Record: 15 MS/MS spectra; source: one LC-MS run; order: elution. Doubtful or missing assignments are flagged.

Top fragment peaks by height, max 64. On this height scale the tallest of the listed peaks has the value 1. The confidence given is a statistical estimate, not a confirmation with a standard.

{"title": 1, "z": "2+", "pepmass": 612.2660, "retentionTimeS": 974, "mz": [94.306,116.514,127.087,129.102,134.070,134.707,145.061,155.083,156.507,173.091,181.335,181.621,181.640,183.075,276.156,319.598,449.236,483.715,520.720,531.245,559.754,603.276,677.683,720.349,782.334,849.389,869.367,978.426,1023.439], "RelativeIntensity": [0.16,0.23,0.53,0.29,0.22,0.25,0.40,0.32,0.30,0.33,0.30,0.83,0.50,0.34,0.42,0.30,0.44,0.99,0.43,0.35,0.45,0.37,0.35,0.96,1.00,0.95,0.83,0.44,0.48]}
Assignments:
129.102 y1-H2O
145.061 b2
276.156 y2
531.245 y9-H2O^2+
559.754 y10-H2O^2+
720.349 y6
849.389 y7
978.426 y8
Candidates: {"SGTEESEVEEK": "95%"}
Matched intensity: 31% | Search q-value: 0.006

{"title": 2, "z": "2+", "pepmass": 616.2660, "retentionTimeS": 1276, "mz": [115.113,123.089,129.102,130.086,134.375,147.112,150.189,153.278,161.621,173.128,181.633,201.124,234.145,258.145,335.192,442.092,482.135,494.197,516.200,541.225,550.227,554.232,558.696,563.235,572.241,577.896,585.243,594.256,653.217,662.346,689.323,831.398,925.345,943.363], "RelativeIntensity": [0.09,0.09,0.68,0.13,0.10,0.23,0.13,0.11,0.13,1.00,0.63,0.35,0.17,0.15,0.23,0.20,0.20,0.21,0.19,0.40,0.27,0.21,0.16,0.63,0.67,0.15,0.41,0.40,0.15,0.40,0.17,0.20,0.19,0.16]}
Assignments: nothing assigned
Candidates: no reliable match

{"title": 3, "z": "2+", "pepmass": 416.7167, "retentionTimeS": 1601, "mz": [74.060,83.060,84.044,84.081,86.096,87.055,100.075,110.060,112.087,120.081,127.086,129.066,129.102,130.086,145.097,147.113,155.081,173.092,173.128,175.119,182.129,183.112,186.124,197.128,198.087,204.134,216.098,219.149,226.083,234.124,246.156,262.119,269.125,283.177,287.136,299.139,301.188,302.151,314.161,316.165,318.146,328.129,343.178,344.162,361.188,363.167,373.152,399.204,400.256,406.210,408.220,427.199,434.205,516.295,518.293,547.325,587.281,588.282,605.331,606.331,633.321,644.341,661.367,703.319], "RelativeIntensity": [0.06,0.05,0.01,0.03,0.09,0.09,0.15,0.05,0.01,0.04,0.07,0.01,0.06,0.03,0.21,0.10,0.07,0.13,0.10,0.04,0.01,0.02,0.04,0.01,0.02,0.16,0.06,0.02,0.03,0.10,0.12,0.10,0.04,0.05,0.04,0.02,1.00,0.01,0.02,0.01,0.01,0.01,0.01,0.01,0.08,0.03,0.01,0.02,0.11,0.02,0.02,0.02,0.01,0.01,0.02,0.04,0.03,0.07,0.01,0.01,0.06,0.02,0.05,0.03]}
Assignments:
74.060 imm T
84.044 imm Q-NH3
87.055 a1
112.087 imm R-NH3
175.119 y1
246.156 y2
316.165 y3-NH3
399.204 b4
587.281 b6
644.341 y6-NH3
661.367 y6
Candidates: {"NGQVTSAR": "40%", "something unlisted": "60%"}

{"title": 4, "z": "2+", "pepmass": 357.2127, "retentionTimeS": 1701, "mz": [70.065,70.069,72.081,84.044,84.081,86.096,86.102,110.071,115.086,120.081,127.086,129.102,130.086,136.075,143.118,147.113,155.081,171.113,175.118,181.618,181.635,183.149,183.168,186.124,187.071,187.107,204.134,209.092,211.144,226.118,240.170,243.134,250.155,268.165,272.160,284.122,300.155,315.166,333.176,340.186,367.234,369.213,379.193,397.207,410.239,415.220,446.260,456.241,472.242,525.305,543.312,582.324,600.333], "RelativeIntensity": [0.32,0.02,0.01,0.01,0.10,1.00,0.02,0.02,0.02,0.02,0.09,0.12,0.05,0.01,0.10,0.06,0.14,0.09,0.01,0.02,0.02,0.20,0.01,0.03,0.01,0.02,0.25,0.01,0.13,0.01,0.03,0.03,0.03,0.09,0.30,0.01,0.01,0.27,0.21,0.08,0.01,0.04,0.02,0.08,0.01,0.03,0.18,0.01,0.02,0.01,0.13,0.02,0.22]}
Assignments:
70.065 imm P
84.044 imm E-H2O
84.081 imm K-NH3
86.096 imm L/I
127.086 internal GP-CO
129.102 y1-H2O
130.086 y1-NH3
143.118 a2
147.113 y1
155.081 internal GP
171.113 b2
183.149 internal PL-CO
186.124 y2-H2O
187.071 internal EG
187.107 y2-NH3
204.134 y2
211.144 internal PL
240.170 a3
243.134 internal LE
250.155 b3-H2O
268.165 b3
272.160 y5^2+
300.155 internal LEG
315.166 y3-H2O
333.176 y3
340.186 internal PLE
397.207 internal GPLE
446.260 y4
525.305 y5-H2O
543.312 y5
582.324 y6-H2O
600.333 y6
Candidates: {"LGPLEGK": "90%"}
Matched intensity: 93% | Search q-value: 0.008

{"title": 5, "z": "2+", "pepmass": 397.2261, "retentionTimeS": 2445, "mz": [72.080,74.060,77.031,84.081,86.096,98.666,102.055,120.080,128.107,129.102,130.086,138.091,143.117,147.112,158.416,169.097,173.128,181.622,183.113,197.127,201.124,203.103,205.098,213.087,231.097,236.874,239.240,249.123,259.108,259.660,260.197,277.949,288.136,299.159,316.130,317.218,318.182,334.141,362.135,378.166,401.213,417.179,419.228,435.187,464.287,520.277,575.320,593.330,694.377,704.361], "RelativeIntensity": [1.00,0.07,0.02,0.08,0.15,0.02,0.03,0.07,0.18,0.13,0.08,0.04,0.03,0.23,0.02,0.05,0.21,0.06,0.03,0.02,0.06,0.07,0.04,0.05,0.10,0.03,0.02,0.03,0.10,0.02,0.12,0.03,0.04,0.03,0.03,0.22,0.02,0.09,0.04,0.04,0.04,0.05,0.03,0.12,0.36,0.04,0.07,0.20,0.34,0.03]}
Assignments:
72.080 imm V
74.060 imm T
84.081 imm K-NH3
86.096 imm L/I
102.055 imm E
120.080 imm F
129.102 y1-H2O
130.086 y1-NH3
147.112 y1
173.128 a2
183.113 b2-H2O
201.124 b2
203.103 internal TE-CO
205.098 internal FG
213.087 internal TE-H2O
231.097 internal TE
260.197 y2
316.130 internal EFG-H2O
317.218 y3
318.182 internal FGL
334.141 internal EFG
378.166 internal TEF
435.187 internal TEFG
464.287 y4
575.320 y5-H2O
593.330 y5
694.377 y6
Candidates: {"VTEFGLK": "98%"}
Matched intensity: 80% | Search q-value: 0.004

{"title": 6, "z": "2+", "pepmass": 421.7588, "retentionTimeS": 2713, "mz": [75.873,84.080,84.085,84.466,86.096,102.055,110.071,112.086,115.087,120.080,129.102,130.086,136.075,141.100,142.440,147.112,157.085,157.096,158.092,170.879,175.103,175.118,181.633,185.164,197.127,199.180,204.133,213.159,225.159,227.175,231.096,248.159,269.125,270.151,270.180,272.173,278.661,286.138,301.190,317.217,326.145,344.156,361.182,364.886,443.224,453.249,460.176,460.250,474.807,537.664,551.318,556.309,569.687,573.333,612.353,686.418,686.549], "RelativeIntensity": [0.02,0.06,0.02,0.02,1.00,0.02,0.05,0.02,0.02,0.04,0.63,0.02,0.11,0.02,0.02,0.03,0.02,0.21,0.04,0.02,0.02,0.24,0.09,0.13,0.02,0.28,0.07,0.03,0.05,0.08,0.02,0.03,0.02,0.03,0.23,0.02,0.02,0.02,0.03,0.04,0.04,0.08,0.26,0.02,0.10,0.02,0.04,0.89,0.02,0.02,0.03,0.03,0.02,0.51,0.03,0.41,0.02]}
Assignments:
86.096 imm L/I
102.055 imm E
112.086 imm R-NH3
129.102 a2
157.096 b2
158.092 y1-NH3
175.118 y1
185.164 internal VL-CO
199.180 internal LI-CO
213.159 internal VL
227.175 internal LI
270.180 b3
278.661 y5-NH3^2+
286.138 internal VGE
344.156 y3-NH3
361.182 y3
443.224 y4-NH3
460.250 y4
556.309 y5-NH3
573.333 y5
686.418 y6
Candidates: {"GVLIVGER": "85%", "something unlisted": "15%"}
Matched intensity: 82% | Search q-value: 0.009

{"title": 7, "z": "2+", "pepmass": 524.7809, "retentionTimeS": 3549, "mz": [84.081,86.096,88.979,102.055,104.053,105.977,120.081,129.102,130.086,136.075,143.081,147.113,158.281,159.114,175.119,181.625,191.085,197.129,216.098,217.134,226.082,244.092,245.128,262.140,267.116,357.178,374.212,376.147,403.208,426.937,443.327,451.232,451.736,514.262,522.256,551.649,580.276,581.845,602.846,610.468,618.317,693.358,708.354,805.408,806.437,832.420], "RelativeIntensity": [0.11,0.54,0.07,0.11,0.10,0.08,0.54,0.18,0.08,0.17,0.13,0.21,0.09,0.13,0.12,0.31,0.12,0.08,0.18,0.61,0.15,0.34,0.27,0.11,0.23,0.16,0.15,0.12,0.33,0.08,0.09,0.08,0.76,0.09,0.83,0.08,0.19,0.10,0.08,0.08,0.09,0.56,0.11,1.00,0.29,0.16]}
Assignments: nothing assigned
Candidates: not identified

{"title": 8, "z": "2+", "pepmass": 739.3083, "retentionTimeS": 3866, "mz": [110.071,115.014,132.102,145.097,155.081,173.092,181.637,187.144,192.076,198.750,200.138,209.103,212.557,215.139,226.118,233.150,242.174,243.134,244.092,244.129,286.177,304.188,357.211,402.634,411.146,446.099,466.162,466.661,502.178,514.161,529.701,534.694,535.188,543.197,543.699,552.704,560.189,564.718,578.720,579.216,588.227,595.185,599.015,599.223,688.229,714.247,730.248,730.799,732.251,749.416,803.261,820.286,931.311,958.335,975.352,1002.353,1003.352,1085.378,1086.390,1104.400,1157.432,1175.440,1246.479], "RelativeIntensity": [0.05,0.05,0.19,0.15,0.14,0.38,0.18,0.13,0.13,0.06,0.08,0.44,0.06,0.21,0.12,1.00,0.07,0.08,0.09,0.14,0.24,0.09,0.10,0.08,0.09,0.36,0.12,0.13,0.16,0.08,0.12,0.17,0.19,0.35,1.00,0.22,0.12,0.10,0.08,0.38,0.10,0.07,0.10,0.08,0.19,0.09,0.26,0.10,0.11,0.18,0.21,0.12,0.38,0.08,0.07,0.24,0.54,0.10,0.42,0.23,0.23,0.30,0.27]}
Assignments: nothing assigned
Candidates: no confident match

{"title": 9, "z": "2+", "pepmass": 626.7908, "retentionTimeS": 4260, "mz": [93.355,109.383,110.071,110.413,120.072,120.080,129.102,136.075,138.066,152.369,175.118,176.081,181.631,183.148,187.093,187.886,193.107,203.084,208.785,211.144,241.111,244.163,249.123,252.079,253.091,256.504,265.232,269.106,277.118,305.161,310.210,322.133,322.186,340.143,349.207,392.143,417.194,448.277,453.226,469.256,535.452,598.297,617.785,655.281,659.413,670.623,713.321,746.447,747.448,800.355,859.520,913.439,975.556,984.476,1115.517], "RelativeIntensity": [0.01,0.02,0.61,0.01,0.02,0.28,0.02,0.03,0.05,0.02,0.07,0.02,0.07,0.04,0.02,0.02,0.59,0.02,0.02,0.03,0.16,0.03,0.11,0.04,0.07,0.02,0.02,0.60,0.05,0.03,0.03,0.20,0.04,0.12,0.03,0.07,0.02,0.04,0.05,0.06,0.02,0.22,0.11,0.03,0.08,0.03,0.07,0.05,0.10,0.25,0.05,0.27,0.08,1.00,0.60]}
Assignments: nothing assigned
Candidates: not identified

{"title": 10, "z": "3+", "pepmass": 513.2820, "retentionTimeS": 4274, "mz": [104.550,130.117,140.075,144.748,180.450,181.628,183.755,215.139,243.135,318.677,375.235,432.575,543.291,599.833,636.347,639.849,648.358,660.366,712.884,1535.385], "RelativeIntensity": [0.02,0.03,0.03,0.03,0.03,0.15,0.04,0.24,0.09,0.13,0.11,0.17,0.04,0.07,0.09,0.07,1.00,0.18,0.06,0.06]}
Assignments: nothing assigned
Candidates: no confident match

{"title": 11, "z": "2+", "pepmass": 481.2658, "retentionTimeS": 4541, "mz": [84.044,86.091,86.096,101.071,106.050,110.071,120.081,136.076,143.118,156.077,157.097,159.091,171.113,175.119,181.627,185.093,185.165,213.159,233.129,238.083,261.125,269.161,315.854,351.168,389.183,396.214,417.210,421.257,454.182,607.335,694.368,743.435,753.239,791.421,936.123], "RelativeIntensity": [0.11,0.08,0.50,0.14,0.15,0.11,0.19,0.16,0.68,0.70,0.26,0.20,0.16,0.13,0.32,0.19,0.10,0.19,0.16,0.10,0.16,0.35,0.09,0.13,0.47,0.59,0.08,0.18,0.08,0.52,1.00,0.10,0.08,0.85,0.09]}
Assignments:
120.081 imm F
143.118 a2
157.097 internal PS-CO
159.091 imm W
171.113 b2
175.119 y1
185.093 internal PS
396.214 y6^2+
421.257 y3
607.335 y4
694.368 y5
791.421 y6
Candidates: {"AVPSWFVR": "90%"}
Matched intensity: 53% | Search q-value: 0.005

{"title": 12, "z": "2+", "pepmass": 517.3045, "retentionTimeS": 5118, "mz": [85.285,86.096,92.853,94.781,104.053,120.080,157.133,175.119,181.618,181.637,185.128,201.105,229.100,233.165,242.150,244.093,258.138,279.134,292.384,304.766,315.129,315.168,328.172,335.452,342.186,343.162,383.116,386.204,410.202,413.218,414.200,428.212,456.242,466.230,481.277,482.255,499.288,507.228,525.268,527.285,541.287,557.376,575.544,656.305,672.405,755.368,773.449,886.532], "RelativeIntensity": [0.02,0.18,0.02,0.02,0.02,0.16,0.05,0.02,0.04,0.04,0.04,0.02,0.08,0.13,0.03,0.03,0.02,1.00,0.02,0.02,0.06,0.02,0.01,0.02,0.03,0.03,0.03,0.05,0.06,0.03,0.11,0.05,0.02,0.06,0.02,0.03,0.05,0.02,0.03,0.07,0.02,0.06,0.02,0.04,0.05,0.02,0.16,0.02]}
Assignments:
86.096 imm L/I
120.080 imm F
175.119 y1
233.165 a2
557.376 y5
672.405 y6
773.449 y7
886.532 y8
Candidates: {"FLTDGVLIR": "90%"}
Matched intensity: 25% | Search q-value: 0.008

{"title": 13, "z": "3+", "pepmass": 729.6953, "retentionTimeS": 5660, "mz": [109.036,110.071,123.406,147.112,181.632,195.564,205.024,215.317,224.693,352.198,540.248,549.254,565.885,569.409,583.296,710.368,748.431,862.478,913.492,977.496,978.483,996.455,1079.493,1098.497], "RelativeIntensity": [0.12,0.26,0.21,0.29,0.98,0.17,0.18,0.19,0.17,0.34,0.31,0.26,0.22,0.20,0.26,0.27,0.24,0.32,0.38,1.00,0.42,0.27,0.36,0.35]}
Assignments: nothing assigned
Candidates: none found

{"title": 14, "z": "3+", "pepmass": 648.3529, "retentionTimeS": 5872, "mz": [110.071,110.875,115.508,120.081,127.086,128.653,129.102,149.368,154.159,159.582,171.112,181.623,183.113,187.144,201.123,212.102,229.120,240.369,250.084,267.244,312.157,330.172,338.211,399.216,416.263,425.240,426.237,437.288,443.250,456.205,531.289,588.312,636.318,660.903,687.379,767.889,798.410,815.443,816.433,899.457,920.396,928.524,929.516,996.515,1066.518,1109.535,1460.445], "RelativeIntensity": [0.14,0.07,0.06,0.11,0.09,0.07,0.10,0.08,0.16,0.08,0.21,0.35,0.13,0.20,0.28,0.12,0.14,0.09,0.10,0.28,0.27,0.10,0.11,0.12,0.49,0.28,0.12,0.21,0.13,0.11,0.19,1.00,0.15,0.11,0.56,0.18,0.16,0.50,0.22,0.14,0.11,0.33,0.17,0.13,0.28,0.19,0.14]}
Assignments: nothing assigned
Candidates: none found
Seems to contain ions of: EVTIVNTGTVLQVGDGIAR [z=3] - b2 229.120, y4 416.263, b4 443.250, y5 531.289, y6 588.312, y7 687.379, y9 928.524

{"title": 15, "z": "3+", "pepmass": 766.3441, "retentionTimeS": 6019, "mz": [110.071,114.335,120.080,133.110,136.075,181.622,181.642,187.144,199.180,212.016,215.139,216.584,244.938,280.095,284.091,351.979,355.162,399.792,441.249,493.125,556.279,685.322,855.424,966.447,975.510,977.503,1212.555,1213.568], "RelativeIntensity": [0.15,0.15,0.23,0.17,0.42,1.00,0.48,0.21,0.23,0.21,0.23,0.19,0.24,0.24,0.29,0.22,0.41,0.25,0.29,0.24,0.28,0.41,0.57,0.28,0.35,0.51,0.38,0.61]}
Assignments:
120.080 imm F
284.091 b3-H2O
441.249 y3
556.279 y4
685.322 y5
855.424 y7
966.447 y8-NH3
1212.555 y11
Candidates: {"EGDVELGEQQGGDQGLEDFFK": "90%"}
Matched intensity: 29% | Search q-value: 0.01

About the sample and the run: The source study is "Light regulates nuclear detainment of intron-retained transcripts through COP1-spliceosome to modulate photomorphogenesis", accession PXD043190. Organism: Arabidopsis thaliana. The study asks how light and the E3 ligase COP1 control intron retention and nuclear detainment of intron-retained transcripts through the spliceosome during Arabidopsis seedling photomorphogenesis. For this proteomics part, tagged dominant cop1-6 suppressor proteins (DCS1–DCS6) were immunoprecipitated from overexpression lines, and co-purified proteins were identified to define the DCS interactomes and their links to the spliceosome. Recorded for this sample: genotype: DCS1 overexpression (YFP tag); treatment: immunoprecipitation bait DCS1 (YFP tag). The sample was digested using trypsin. Fragmentation was carried out by HCD, with Orbitrap Fusion as the instrument.